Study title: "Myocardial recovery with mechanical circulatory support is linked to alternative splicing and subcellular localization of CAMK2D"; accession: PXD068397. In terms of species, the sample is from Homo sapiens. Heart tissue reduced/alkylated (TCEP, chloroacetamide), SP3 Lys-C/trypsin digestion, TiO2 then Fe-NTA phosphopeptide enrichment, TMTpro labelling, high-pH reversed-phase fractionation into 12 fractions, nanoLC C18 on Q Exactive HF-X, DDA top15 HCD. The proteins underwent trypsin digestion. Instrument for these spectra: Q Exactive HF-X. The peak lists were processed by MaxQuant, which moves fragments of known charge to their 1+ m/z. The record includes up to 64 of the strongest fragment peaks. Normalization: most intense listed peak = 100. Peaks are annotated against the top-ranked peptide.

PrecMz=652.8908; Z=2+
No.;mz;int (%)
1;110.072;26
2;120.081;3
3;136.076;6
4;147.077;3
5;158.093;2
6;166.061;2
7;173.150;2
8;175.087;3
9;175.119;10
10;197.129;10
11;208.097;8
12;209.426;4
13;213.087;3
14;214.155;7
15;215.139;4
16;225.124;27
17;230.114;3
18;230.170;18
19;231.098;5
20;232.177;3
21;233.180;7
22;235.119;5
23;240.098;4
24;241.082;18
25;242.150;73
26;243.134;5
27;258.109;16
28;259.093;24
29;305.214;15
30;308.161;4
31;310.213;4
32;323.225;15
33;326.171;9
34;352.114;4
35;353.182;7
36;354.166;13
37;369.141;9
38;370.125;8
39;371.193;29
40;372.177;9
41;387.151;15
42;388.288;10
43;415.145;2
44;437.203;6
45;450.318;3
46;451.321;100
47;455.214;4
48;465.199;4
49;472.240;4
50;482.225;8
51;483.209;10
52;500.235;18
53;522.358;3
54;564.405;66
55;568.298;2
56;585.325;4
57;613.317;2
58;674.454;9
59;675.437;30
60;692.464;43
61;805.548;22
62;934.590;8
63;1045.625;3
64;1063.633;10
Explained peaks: 214.155 a2 | 215.139 int EI-CO | 225.124 b2-NH3 | 230.114 int QE-CO | 231.098 int EE-CO | 240.098 int QE-H2O | 241.082 int EE-H2O | 242.150 b2 | 243.134 int EI | 258.109 int QE | 259.093 int EE | 305.214 whole tag | 353.182 b3-H2O | 354.166 b3-NH3 | 369.141 int QEE-H2O | 371.193 b3 | 372.177 int EEI | 387.151 int QEE | 451.321 y1 | 472.240 a4 | 482.225 b4-H2O | 483.209 b4-NH3 | 500.235 b4 | 564.405 y2 | 585.325 a5 | 613.317 b5 | 674.454 y3-H2O | 675.437 y3-NH3 | 692.464 y3 | 805.548 y4 | 934.590 y5 | 1045.625 y6-H2O | 1063.633 y6
Match: LQEEIQLK(+304.21) (0.99)
Modifications: a TMTpro tag on K8
Precursor error: -0.1 ppm
Matched intensity: 76%
Protein match: Desmin (DES, P17661)
Taxon: Homo sapiens
Order taken from the database: L1-Q2